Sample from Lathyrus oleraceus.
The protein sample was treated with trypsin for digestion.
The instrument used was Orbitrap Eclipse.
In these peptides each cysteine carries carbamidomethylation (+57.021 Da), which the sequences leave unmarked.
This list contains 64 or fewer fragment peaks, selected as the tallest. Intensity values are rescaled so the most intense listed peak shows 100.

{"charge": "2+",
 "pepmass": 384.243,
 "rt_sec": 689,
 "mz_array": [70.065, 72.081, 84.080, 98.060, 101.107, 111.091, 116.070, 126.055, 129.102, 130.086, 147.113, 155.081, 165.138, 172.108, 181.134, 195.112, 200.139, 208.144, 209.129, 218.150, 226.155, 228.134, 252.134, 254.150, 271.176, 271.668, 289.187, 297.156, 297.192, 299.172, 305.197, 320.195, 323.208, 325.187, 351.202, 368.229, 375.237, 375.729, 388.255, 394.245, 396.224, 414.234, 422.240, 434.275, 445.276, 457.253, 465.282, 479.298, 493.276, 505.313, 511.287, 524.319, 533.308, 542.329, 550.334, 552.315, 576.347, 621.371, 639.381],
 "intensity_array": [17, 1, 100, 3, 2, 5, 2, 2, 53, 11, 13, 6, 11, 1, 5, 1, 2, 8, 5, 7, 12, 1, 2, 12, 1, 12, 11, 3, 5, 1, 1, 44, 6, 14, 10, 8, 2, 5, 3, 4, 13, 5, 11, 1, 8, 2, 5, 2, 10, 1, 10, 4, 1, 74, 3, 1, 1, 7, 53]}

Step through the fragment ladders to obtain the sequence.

The uncharged mass of the precursor at m/z 384.243 (2+) is 766.471 Da.

The y ions, taken from the C-terminus, build up from water plus a proton (19.018):
y1 147.113: +128.095 = K
y2 218.150: +71.037 = A
y3 289.187: +71.037 = A
y4 388.255: +99.068 = V
y5 445.276: +57.021 = G
y6 542.329: +97.053 = P
y7 639.381: +97.052 = P
Difference between MH+ and the last y ion: 128.10 = K

From a start of one proton (1.007), the b ions read from the N-terminal end:
b2 226.155: +225.148 = maybe K + P; order not shown
b3 323.208: +97.053 = P
b ion 479.298: +156.090 = maybe R, or G + V; order not shown
b ion 550.334: +71.036 = A
b ion 621.371: +71.037 = A
Last b ion to whole peptide (MH+, less water): 128.10 = K

It matches KPPGVAAK, which is 766.470 Da by calculation.

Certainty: 99%
Peak labels: 70.065 [imm P], 72.081 [imm V], 84.080 [imm K-NH3], 101.107 [a1], 129.102 [y1-H2O], 130.086 [y1-NH3], 147.113 [y1], 155.081 [int PG], 195.112 [int PP], 200.139 [y2-H2O], 208.144 [b2-H2O], 209.129 [b2-NH3], 218.150 [y2], 226.155 [b2], 228.134 [int GVA], 252.134 [int PPG], 254.150 [int PGV], 271.176 [y3-H2O], 271.668 [y6^2], 289.187 [y3], 299.172 [int GVAA], 305.197 [b3-H2O], 320.195 [y7^2], 323.208 [b3], 325.187 [int PGVA], 351.202 [int PPGV], 375.237 [parent-H2O^2], 375.729 [parent-NH3^2], 388.255 [y4], 396.224 [int PGVAA], 422.240 [int PPGVA], 445.276 [y5], 479.298 [b5], 493.276 [int PPGVAA], 533.308 [b6-NH3], 542.329 [y6], 550.334 [b6], 621.371 [b7], 639.381 [y7]